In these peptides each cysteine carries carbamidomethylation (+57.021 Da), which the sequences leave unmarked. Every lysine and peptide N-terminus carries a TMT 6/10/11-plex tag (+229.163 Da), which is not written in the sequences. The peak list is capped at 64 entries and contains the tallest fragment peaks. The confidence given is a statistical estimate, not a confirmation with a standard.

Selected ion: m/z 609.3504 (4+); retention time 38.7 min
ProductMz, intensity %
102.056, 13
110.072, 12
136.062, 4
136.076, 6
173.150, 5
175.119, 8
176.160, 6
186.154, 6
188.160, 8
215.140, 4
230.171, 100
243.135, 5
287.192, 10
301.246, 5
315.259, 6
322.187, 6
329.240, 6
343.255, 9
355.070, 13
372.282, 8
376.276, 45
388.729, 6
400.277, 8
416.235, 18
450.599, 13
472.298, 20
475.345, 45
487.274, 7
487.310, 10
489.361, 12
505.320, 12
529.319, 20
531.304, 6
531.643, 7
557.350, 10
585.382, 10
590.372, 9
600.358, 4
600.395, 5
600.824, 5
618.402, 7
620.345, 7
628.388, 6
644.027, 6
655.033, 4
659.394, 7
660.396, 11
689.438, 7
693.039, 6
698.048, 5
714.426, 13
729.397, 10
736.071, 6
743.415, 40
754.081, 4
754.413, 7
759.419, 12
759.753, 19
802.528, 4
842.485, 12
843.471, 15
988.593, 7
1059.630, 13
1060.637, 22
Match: LEIEELEKSERDEK - 0.99
Elemental formula: C97[13C]12H183N22[15N]3O36
Theoretical neutral mass: 2433.3571 Da
Explained intensity: 43%
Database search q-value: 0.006
Species: Mus musculus
Fragment ions: 102.06 = imm(E) | 230.17 = tag ion | 315.26 = a_1 | 343.26 = b_1 | 376.28 = y_1 | 388.73 = y_4++ | 450.60 = y_7+++ | 472.30 = b_2 | 487.31 = y_2-H2O | 505.32 = y_2 | 531.30 = y_9+++ | 531.64 = y_9+++ isotope | 585.38 = b_3 | 600.40 = int. LEK | 620.35 = y_3 | 644.03 = b_12+++ | 655.03 = y_12+++ | 698.05 = y_13+++ | 714.43 = b_4 | 759.42 = y_4-NH3 | 843.47 = b_5
Probably mixed in: ADAIEIK, 2+, precursor 609.38. Ions: 416.24 = b_2 | 487.27 = b_3 | 489.36 = y_2 | 600.36 = b_4 | 618.40 = y_3 | 729.40 = b_5 | 802.53 = y_5 | 842.49 = b_6

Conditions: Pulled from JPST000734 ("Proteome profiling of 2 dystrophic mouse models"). Source organism: Mus musculus. The sample: strain: C57BL/6 background; material: tibialis anterior muscle; health: mixed: healthy and Duchenne muscular dystrophy models; time: 80 weeks of age; multiplexed genotypes: wild type, mdx, mdx52 (3 mice each); fraction: IEF fraction 40. Enzymatic digestion was performed using trypsin. Instrument and fragmentation method: Q Exactive, HCD.